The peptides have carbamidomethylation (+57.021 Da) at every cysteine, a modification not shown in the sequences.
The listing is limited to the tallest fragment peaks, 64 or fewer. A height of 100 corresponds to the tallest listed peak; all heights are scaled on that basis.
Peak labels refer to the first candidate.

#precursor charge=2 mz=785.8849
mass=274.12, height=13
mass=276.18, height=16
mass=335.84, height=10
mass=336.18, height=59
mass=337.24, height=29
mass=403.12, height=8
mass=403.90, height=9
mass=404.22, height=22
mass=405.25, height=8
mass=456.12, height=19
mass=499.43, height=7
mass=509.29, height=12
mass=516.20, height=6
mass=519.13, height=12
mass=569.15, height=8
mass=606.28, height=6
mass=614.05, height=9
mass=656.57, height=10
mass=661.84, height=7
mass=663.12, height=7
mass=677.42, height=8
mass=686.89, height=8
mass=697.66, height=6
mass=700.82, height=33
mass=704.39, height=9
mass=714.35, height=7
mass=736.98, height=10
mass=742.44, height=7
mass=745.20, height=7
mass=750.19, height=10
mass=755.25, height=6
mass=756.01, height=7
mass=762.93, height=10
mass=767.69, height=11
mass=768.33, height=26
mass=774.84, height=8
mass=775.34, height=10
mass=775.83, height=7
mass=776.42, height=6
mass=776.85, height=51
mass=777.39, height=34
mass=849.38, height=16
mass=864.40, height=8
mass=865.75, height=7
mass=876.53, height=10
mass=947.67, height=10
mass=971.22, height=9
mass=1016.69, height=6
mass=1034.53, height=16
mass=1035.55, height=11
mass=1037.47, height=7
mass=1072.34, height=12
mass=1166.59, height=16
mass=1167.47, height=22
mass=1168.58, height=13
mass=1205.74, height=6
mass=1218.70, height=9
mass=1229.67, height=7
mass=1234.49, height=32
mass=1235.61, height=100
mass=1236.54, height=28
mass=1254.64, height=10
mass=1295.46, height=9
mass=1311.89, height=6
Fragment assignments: {"y2": 274.12, "y3": 403.12, "y4": 516.20, "y6": 704.39, "y7": 775.34, "y8": 876.53, "y9": 947.67, "y10": 1034.53, "y12": 1254.64, "y13 2+": 656.57, "y4-NH3": 499.43, "y10-H2O": 1016.69, "b6-H2O": 519.13, "b7-H2O": 606.28, "b8-H2O": 677.42, "b10-H2O": 849.38, "b12-H2O": 1037.47, "a6": 509.29, "a9": 768.33, "precursor-H2O 2+": 776.85, "y10 13C": 1035.55}
Candidates, best first: {"GTTGGYSATASTLEVR": "99%"}
Modifications: none
Formula: C65H107N19O26
Calculated mass: 1569.7635 Da
Error: -5.2 ppm
Explained intensity: 28%
Protein match: Non-specific serine/threonine protein kinase (AB1Y20_020317, A0AB34JXT8)
Residues: 2410-2425
Organism: Prymnesium parvum

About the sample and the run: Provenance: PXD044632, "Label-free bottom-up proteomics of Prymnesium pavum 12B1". Species sampled: Prymnesium parvum. Conditions of this sample: strain: 12B1; material: lyophilized cell pellet; extract: tryptic peptides (urea/SDS lysate). Enzyme used for proteolysis: trypsin. MS2 spectra: CID, acquired on Orbitrap Fusion. MS2 resolution: low (0.5 m/z tolerance).